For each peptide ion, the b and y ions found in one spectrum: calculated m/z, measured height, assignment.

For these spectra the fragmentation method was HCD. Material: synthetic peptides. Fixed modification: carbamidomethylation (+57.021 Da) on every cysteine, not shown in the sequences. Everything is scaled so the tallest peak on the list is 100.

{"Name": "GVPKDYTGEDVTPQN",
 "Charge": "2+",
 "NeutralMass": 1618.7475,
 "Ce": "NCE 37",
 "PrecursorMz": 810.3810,
 "peak_list": [[133.061,3,"y1"],[157.097,3,"b2"],[254.150,1,"b3"],[261.119,19,"y2"],[358.172,100,"y3"],[459.220,10,"y4"],[474.227,1,"b9^2"],[497.272,4,"b5"],[660.335,3,"b6"],[761.383,2,"b7"],[818.404,1,"b8"],[947.447,2,"b9"],[960.427,1,"y9"],[1062.474,11,"b10"],[1161.542,2,"b11"],[1262.590,3,"b12"]]}

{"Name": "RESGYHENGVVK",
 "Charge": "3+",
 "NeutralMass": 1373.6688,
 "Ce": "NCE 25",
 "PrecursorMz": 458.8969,
 "peak_list": [[147.113,46,"y1"],[246.181,15,"y2"],[365.667,30,"b6^2"],[391.711,17,"y7^2"],[430.188,25,"b7^2"],[487.210,18,"b8^2"],[515.720,76,"b9^2"],[516.314,15,"y5"],[565.255,100,"b10^2"],[593.268,33,"b5"],[614.789,47,"b11^2"],[645.357,21,"y6"]]}

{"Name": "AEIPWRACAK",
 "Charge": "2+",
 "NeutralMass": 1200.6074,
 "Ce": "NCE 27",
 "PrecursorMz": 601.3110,
 "peak_list": [[147.113,10,"y1"],[201.087,53,"b2"],[218.150,4,"y2"],[314.171,9,"b3"],[378.181,2,"y3"],[444.729,94,"y7^2"],[449.218,2,"y4"],[501.271,66,"y8^2"],[528.258,1,"b9^2"],[565.792,5,"y9^2"],[605.319,3,"y5"],[753.404,2,"b6"],[791.398,5,"y6"],[824.441,2,"b7"],[888.451,100,"y7"],[984.472,5,"b8"],[1001.535,8,"y8"],[1055.509,9,"b9"]]}

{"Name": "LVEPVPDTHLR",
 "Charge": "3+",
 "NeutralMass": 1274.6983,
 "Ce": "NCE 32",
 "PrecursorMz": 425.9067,
 "peak_list": [[175.119,15,"y1"],[213.135,4,"y3^2"],[213.160,36,"b2"],[263.658,9,"y4^2"],[288.203,9,"y2"],[321.172,3,"y5^2"],[342.202,2,"b3"],[369.698,100,"y6^2"],[419.233,4,"y7^2"],[425.262,10,"y3"],[467.759,1,"y8^2"],[526.310,39,"y4"],[532.280,1,"y9^2"],[538.324,1,"b5"],[641.337,17,"y5"],[738.389,90,"y6"],[837.458,5,"y7"],[934.510,5,"y8"]]}

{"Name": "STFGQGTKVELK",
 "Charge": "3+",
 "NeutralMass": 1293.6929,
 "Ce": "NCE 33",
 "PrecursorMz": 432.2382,
 "peak_list": [[147.113,58,"y1"],[189.087,41,"b2"],[260.197,59,"y2"],[387.740,7,"y7^2"],[389.239,8,"y3"],[451.769,9,"y8^2"],[453.738,3,"b9^2"],[480.280,88,"y9^2"],[488.308,12,"y4"],[553.814,100,"y10^2"],[604.338,9,"y11^2"],[616.403,9,"y5"],[717.451,6,"y6"],[774.472,39,"y7"],[902.531,3,"y8"],[959.552,13,"y9"]]}

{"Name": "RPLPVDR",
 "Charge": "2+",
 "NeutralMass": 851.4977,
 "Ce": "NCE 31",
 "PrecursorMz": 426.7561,
 "peak_list": [[175.119,100,"y1"],[232.653,3,"b4^2"],[243.637,3,"y4^2"],[254.161,5,"b2"],[290.146,2,"y2"],[300.179,1,"y5^2"],[348.706,7,"y6^2"],[367.245,18,"b3"],[389.214,1,"y3"],[464.298,1,"b4"],[486.267,30,"y4"],[563.366,13,"b5"],[599.351,9,"y5"],[678.393,61,"b6"],[696.404,72,"y6"]]}

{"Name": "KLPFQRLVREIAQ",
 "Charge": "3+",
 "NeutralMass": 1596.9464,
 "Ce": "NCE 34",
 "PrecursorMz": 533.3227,
 "peak_list": [[147.076,2,"y1"],[218.114,1,"y2"],[242.186,2,"b2"],[331.198,1,"y3"],[492.801,1,"y8^2"],[556.830,1,"y9^2"],[614.366,1,"b5"],[616.341,1,"y5"],[630.365,3,"y10^2"],[634.385,1,"b10^2"],[678.891,100,"y11^2"],[690.927,1,"b11^2"],[715.410,1,"y6"],[726.446,1,"b12^2"],[735.433,15,"y12^2"],[828.494,1,"y7"]]}

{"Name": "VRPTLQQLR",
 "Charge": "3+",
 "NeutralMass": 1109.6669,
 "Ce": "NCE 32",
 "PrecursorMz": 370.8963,
 "peak_list": [[175.119,54,"y1"],[227.642,2,"b4^2"],[256.177,33,"b2"],[284.184,3,"b5^2"],[288.203,29,"y2"],[348.214,2,"b6^2"],[353.230,3,"b3"],[416.262,67,"y3"],[454.277,100,"b4"],[506.307,3,"y8^2"],[544.320,60,"y4"],[567.361,29,"b5"],[657.404,4,"y5"],[695.420,4,"b6"],[758.452,2,"y6"],[823.478,1,"b7"]]}

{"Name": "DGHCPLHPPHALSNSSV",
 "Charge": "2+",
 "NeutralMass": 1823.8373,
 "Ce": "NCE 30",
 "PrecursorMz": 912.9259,
 "peak_list": [[310.115,48,"b3"],[406.193,4,"y4"],[470.145,61,"b4"],[567.198,5,"b5"],[574.756,15,"b10^2"],[610.275,23,"b11^2"],[666.817,22,"b12^2"],[677.346,5,"y7"],[680.282,20,"b6"],[710.333,11,"b13^2"],[758.372,11,"y14^2"],[767.354,24,"b14^2"],[810.870,18,"b15^2"],[814.405,30,"y8"],[817.341,83,"b7"],[826.902,14,"y15^2"],[854.386,22,"b16^2"],[911.458,9,"y9"],[914.394,6,"b8"],[1008.511,100,"y10"],[1145.570,9,"y11"],[1148.505,10,"b10"],[1219.542,5,"b11"],[1355.707,24,"y13"]]}

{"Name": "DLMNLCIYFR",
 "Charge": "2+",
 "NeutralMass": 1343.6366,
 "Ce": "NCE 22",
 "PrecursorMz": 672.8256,
 "peak_list": [[175.119,15,"y1"],[229.118,58,"b2"],[322.187,22,"y2"],[360.159,27,"b3"],[474.202,22,"b4"],[485.251,43,"y3"],[493.250,3,"y7^2"],[558.770,68,"y8^2"],[587.286,33,"b5"],[598.335,22,"y4"],[615.312,2,"y9^2"],[747.316,4,"b6"],[758.365,100,"y5"],[860.400,3,"b7"],[871.449,44,"y6"],[985.492,83,"y7"],[1023.464,4,"b8"],[1116.533,29,"y8"]]}

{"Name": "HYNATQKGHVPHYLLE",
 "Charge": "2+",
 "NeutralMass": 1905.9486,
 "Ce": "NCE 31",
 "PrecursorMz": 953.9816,
 "peak_list": [[261.145,15,"y2"],[301.130,100,"b2"],[415.172,15,"b3"],[486.210,20,"b4"],[537.292,8,"y4"],[568.783,7,"b10^2"],[587.257,9,"b5"],[617.310,8,"b11^2"],[674.351,18,"y5"],[685.839,20,"b12^2"],[715.316,14,"b6"],[767.371,45,"b13^2"],[771.404,83,"y6"],[803.920,5,"y14^2"],[823.913,52,"b14^2"],[843.411,17,"b7"],[870.472,11,"y7"],[880.455,33,"b15^2"],[885.452,12,"y15^2"],[900.432,10,"b8"],[1007.531,5,"y8"],[1037.491,24,"b9"],[1064.552,16,"y9"],[1136.560,77,"b10"],[1192.647,7,"y10"],[1233.612,10,"b11"],[1320.706,4,"y11"],[1421.754,10,"y12"],[1492.791,6,"y13"],[1606.834,19,"y14"],[1769.897,3,"y15"]]}